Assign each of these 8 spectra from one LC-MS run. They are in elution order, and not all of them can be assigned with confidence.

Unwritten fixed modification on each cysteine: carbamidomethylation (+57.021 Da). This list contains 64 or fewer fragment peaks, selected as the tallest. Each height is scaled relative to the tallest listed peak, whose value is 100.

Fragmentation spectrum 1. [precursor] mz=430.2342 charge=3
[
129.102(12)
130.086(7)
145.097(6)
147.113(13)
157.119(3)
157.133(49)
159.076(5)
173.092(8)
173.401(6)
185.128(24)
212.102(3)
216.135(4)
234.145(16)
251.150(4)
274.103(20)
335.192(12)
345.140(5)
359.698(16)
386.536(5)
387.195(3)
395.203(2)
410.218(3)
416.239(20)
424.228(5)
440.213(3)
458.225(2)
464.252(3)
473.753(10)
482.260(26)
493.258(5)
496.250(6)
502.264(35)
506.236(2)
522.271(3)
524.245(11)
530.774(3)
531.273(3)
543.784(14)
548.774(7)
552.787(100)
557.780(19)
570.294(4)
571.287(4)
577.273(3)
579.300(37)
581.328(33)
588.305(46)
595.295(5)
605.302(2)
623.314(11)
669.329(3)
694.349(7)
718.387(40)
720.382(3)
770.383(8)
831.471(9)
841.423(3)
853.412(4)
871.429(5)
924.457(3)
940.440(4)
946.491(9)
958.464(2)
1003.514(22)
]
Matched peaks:
y1 147.113
y2 234.145
y3 335.192
y4 482.260
y5 581.328
y6 718.387
y6(2+) 359.698
y7 831.471
y7(2+) 416.239
y8 946.491
y8(2+) 473.753
y9 1003.514
y9(2+) 502.264
y10(2+) 552.787
y11(2+) 588.305
b2 185.128
b5 458.225
y1-H2O 129.102
y1-NH3 130.086
y2-H2O 216.135
y4-H2O 464.252
y9-H2O(2+) 493.258
y10-H2O(2+) 543.784
y11-H2O(2+) 579.300
b5-H2O 440.213
a2 157.133
parent-H2O(3+) 424.228
int AT-CO 145.097
int TG 159.076
int AT 173.092
int LH 251.150
int TGD 274.103
int ATGD 345.140
Best candidate: LATGDLHVFTSK
Est. probability: 99%
Elemental formula: C58H93N15O18; Intensity explained: 81%; Cleavages seen: 11 of 11; Cleavage: one end was not made by the enzyme

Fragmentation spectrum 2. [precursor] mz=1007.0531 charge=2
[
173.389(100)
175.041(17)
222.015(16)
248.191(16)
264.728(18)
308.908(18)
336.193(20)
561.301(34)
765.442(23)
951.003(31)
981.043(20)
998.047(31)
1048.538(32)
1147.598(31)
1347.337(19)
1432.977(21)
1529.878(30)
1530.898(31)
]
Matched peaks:
y5 561.301
y10 1048.538
y11 1147.598
y15 1529.878
y15(2+) 765.442
parent-H2O(2+) 998.047
Best candidate: LPGTN[Deamidated]GLLVVNSSAKPSTTR
Est. probability: 60%
Not ruled out: another sequence or form - 40%

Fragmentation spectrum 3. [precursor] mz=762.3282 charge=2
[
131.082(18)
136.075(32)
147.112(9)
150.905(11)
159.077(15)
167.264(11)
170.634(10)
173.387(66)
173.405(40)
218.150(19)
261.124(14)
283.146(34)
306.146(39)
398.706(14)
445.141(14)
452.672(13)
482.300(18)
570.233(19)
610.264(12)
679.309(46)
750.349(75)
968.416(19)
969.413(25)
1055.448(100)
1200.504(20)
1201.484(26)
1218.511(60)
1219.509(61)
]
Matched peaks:
y1 147.112
y2 218.150
y6 679.309
y7 750.349
y8 968.416
y9 1055.448
y10 1218.511
b2 159.077
b3 306.146
y10-H2O 1200.504
y10-NH3 1201.484
a2 131.082
imm(Y) 136.075
y10 isotope 1219.509
Best candidate: SAFYSW[Dioxidation]ASNMEAK
Est. probability: 90%
Elemental formula: C67H94N16O23S; Intensity explained: 64%; Cleavages seen: 8 of 12

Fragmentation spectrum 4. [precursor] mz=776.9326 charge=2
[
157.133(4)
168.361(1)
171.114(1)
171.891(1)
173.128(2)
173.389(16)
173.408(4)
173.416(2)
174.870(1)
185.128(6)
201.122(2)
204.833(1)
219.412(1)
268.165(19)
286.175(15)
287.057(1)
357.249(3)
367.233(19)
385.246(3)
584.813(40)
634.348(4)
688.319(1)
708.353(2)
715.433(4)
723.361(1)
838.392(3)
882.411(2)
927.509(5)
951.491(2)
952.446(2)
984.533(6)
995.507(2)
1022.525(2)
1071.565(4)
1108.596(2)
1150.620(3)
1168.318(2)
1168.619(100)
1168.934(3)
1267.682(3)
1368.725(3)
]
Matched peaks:
y7 715.433
y9 927.509
y10 984.533
y11 1071.565
y12 1168.619
y12(2+) 584.813
y13 1267.682
y13(2+) 634.348
y14 1368.725
b2 185.128
b3 286.175
b4 385.246
y2-NH3 201.122
y12-H2O 1150.620
b3-H2O 268.165
b4-H2O 367.233
a2 157.133
a4 357.249
int GL 171.114
Best candidate: AITVPSGPDGLVDLAK
Est. probability: 90%
Elemental formula: C69H117N17O23; Intensity explained: 82%; Cleavages seen: 7 of 15; Cleavage: one end was not made by the enzyme

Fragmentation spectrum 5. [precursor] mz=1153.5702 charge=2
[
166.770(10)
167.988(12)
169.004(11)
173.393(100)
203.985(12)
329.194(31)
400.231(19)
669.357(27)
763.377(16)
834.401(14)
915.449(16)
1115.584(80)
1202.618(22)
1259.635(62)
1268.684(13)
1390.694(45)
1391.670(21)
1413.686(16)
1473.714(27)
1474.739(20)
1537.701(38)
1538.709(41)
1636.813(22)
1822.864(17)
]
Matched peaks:
y3 329.194
y4 400.231
y7 763.377
y8 834.401
y11 1115.584
y12 1202.618
y13 1259.635
y14 1390.694
y15 1537.701
y16 1636.813
y18 1822.864
b8 669.357
b10 915.449
y15-CH4SO 1473.714
y15 isotope 1538.709
Best candidate: AIAVGADAVM[Oxidation]MGSPLAAAYEAPGR isolated at M+1
Est. probability: 85%
Not ruled out: another sequence or form - 15%
Elemental formula: C99H161N27O32S2; Intensity explained: 69%; Cleavages seen: 11 of 23

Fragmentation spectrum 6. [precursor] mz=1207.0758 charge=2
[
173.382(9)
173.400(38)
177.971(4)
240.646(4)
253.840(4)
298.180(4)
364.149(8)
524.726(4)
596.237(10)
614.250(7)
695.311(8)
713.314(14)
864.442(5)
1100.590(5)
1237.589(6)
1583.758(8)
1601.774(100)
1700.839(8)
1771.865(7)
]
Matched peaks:
y8 864.442
y15 1601.774
y16 1700.839
y17 1771.865
b6 713.314
y15-H2O 1583.758
int YQ[Deamidated]A 364.149
Best candidate: VSYYQ[Deamidated]AVPTSTTSYGTIIN[Deamidated]SMK
Est. probability: 55%
Not ruled out: another sequence or form - 45%

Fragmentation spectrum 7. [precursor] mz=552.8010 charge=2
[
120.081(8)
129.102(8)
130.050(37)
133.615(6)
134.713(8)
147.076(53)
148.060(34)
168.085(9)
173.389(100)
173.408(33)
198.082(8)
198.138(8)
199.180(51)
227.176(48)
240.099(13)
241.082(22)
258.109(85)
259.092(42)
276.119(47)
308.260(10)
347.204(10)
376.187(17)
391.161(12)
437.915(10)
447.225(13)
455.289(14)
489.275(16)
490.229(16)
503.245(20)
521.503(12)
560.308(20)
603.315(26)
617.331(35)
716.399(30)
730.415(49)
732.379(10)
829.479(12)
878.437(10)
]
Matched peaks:
y1 148.060
y2 276.119
y5 503.245
y8 878.437
b2 227.176
b4 455.289
b7 730.415
b8 829.479
y1-H2O 130.050
y2-H2O 258.109
y2-NH3 259.092
a2 199.180
int IDF 376.187
int DFAG 391.161
int IDFA 447.225
int LIDF 489.275
imm(F) 120.081
Best candidate: LLIDFAGVQQ[Deamidated]
Est. probability: 55%
Not ruled out: LLIDFAGVQ[Deamidated]Q - 40%
The peaks do not settle the modification site.

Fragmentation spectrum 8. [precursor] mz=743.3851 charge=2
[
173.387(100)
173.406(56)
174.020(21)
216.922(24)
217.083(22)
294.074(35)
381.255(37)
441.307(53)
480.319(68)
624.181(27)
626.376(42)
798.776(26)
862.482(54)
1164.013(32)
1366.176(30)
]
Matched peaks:
y2 294.074
y5 624.181
b4 381.255
b5 480.319
Best candidate: LGIPVIAVVDTNCD
Est. probability: 85%
Not ruled out: another sequence or form - 15%
Elemental formula: C64H108N16O22S; Intensity explained: 27%; Cleavages seen: 4 of 13; Cleavage: one end was not made by the enzyme

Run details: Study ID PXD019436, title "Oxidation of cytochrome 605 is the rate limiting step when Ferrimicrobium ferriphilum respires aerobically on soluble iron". Organism of origin: Ferrimicrobium acidiphilum DSM 19497. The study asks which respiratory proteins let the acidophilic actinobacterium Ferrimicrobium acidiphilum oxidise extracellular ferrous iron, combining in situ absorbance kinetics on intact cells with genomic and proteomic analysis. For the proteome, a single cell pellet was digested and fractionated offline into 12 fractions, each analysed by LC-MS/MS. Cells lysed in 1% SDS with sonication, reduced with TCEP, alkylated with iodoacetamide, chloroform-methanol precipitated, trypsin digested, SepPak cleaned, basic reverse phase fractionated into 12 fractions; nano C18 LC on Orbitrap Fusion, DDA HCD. The proteins underwent trypsin digestion. For these measurements the instrument was Orbitrap Fusion and fragmentation was done by HCD.